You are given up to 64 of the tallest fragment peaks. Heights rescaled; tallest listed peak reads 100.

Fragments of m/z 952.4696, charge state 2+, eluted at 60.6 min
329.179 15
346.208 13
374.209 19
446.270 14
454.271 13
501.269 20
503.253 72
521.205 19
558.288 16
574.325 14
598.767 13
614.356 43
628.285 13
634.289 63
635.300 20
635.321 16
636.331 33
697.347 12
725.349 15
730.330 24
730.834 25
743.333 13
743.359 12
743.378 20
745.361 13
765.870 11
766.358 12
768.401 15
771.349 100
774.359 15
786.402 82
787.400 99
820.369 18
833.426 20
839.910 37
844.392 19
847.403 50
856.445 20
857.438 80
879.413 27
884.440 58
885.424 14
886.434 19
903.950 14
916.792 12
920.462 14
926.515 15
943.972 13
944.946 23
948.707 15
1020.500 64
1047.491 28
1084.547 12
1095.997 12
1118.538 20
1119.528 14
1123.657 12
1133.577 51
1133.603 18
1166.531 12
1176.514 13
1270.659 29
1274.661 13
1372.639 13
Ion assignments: 346.208 = y(3), 574.325 = y(5), 786.402 = y(7), 857.438 = y(8), 1020.500 = y(9), 1133.577 = y(10), 1270.659 = y(11), 765.870 = y(13)²⁺, 847.403 = y(14)²⁺, 903.950 = y(15)²⁺, 374.209 = b(3), 503.253 = b(4), 634.289 = b(5), 771.349 = b(6), 884.440 = b(7), 1047.491 = b(8), 1118.538 = b(9), 730.330 = b(12)²⁺, 879.413 = b(15)²⁺, 329.179 = y(3)-NH3, 768.401 = y(7)-H2O, 558.288 = y(10)-H2O²⁺, 743.359 = a(6), 856.445 = a(7), 943.972 = precursor-NH3²⁺, 730.834 = b(12)²⁺+i
Putative peptide: PLYEMHIYAPDEVQAK, secure, 99%
Calculated monoisotopic mass: 1902.9186 Da | Backbone bonds with an ion: 13 of 15 | Neutral mass: 1902.925 Da | Specificity: one end was not made by the enzyme | Order taken from the database: P10-D11, Q14-A15

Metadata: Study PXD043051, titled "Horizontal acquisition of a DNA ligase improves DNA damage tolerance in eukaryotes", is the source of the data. Source species: Adineta vaga. The sample: material: whole animal soluble protein extract. Enzyme: trypsin. The spectra were recorded on timsTOF Pro.